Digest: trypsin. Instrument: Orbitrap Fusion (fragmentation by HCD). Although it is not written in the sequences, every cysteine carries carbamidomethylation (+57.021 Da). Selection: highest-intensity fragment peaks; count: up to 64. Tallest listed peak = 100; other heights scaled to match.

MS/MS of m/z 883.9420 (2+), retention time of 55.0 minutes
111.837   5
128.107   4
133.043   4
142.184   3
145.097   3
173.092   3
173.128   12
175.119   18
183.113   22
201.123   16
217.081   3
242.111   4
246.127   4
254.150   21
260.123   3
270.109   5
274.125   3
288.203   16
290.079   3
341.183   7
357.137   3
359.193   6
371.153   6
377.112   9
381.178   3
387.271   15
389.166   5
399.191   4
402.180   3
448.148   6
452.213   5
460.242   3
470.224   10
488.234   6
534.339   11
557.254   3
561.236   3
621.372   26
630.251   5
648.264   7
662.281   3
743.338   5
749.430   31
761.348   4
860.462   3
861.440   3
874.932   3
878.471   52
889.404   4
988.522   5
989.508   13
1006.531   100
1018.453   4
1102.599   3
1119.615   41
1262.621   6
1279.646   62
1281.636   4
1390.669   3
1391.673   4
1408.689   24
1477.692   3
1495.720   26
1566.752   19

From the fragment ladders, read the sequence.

In neutral form, the 2+ precursor at m/z 883.9420 has a mass of 1765.869 Da.

Reading from the C-terminal end, the y series starts at water plus a proton (19.018):
y1 175.119: +156.101 = R
y2 288.203: +113.084 = L/I
y3 387.271: +99.068 = V
y4 534.339: +147.068 = F
y5 621.372: +87.033 = S
y6 749.430: +128.058 = Q
y7 878.471: +129.041 = E
y8 1006.531: +128.060 = Q
y9 1119.615: +113.084 = L/I
y10 1279.646: +160.031 = C(+57.02)
y11 1408.689: +129.043 = E
y12 1495.720: +87.031 = S
y13 1566.752: +71.032 = A
From: last y ion; to: whole peptide (MH+); difference: 200.12 = a gap that could be L/I + S, or T + V

With a proton (1.007) as the starting point, the b ladder from the N-terminus reads:
b2 201.123: +200.116 = a gap that could be L/I + S, or T + V
b4 359.193: +158.070 = a gap that could be A + S, or G + T
b5 488.234: +129.041 = E
b6 648.264: +160.030 = C(+57.02)
b7 761.348: +113.084 = L/I
b8 889.404: +128.056 = Q
b9 1018.453: +129.049 = E

So far the sequence reads (200.116 Da)ASECLQEQSFVLR, with masses in place of the unread parts. L stands for leucine or isoleucine, which have the same mass.

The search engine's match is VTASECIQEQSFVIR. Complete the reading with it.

200.116 Da is VT, whose residues add up to 200.116.
Peptide mass: 1765.867 Da (calculated).

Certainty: 99%
Fragment assignments: 175.119 [y1]; 288.203 [y2]; 387.271 [y3]; 534.339 [y4]; 621.372 [y5]; 749.430 [y6]; 878.471 [y7]; 1006.531 [y8]; 1119.615 [y9]; 1279.646 [y10]; 1408.689 [y11]; 1495.720 [y12]; 1566.752 [y13]; 201.123 [b2]; 359.193 [b4]; 488.234 [b5]; 648.264 [b6]; 761.348 [b7]; 889.404 [b8]; 1018.453 [b9]; 860.462 [y7-H2O]; 861.440 [y7-NH3]; 988.522 [y8-H2O]; 989.508 [y8-NH3]; 1262.621 [y10-NH3]; 1390.669 [y11-H2O]; 1391.673 [y11-NH3]; 183.113 [b2-H2O]; 254.150 [b3-H2O]; 341.183 [b4-H2O]; 470.224 [b5-H2O]; 630.251 [b6-H2O]; 743.338 [b7-H2O]; 173.128 [a2]; 460.242 [a5]; 874.932 [p-H2O^2+]; 145.097 [internal TA-CO]; 173.092 [internal TA]; 217.081 [internal SE]; 260.123 [internal TAS]; 290.079 [internal EC]; 377.112 [internal SEC]; 389.166 [internal TASE]; 402.180 [internal CIQ]; 448.148 [internal ASEC]; 133.043 [immonium C(cam)]